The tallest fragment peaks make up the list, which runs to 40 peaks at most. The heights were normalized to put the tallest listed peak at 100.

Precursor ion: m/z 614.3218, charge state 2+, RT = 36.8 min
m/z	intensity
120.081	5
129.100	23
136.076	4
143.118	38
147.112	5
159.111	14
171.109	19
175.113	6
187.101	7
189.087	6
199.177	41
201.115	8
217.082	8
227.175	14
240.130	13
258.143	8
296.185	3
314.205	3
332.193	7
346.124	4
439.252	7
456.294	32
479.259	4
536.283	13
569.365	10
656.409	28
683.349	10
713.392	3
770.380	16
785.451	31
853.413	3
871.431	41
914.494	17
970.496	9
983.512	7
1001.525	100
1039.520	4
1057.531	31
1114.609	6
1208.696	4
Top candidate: AVSVTSFGFGQK
Conf.: very strong
Mods: none; Chemical formula: C56H86N14O17; Theoretical neutral mass: 1226.6295 Da; Precursor error: -0.4 ppm; Share of listed intensity explained: 37%; Measured neutral mass: 1226.629 Da; Order not shown by the fragments: A1-V2, G10-Q11
Assignments:
120.08  Imm-F
129.10  y(1)-H2O+
143.12  a(2)+
147.11  y(1)+
240.13  b(3)-H2O+
258.14  b(3)+
332.19  y(3)+
479.26  y(4)+
536.28  y(5)+
683.35  y(6)+
770.38  y(7)+
853.41  y(8)-H2O+
871.43  y(8)+
970.50  y(9)+
1039.52  y(10)-H2O+
1057.53  y(10)+
Probably co-isolated: LLSEESLPAIR [z=2] - b(2)+ 227.18, b(3)+ 314.21, y(4)+ 456.29, y(6)+ 656.41, y(7)+ 785.45, y(8)+ 914.49, y(9)+ 1001.53, y(10)+ 1114.61

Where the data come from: The digesting enzyme was trypsin.